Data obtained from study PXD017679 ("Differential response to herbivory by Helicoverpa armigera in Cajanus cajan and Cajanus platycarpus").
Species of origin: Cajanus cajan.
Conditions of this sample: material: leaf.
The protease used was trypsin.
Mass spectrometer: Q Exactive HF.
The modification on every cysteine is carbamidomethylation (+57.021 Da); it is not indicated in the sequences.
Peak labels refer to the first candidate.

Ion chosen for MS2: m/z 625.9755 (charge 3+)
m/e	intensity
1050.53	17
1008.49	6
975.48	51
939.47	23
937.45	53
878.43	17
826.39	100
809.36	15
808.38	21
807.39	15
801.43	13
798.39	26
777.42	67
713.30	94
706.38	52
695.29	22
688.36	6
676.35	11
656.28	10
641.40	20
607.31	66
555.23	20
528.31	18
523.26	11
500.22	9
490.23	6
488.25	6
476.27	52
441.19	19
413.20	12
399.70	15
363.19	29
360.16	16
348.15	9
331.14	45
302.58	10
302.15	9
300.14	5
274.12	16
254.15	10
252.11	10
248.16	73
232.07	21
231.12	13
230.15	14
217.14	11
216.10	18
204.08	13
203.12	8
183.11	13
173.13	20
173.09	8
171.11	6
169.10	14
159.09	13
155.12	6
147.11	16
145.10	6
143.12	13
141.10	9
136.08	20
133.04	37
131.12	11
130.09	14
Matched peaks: 147.11 y1; 248.16 y2; 363.19 y3; 476.27 y4; 607.31 y5; 706.38 y6; 777.42 y7; 937.45 y8; 1050.53 y9; 173.09 b2; 441.19 b4; 555.23 b5; 656.28 b6; 713.30 b7; 826.39 b8; 939.47 b9; 130.09 y1-NH3; 230.15 y2-H2O; 688.36 y6-H2O; 695.29 b7-H2O; 348.15 b7-H2O++; 808.38 b8-H2O; 809.36 b8-NH3; 145.10 a2; 413.20 a4; 798.39 a8; 143.12 internal-GI-CO; 171.11 internal-GI; 203.12 internal-VM-CO; 204.08 internal-CA-CO; 216.10 internal-NT; 231.12 internal-VM; 232.07 internal-CA; 252.11 internal-HN; 274.12 internal-LC; 302.15 internal-AVM; 331.14 internal-CAV; 360.16 internal-MLD; 133.04 imm(C(cam))
First choice: TAMHNTGILCAVMLDTK
Conf.: 0.99
Modifications: only the fixed ones
Chemical formula: C78H134N22O25S3
Precursor mass error: -0.3 ppm
Cleavages seen: 14 of 16
Protein's organism: Cajanus cajan
Residues whose order the peaks leave open: T1-A2, M3-H4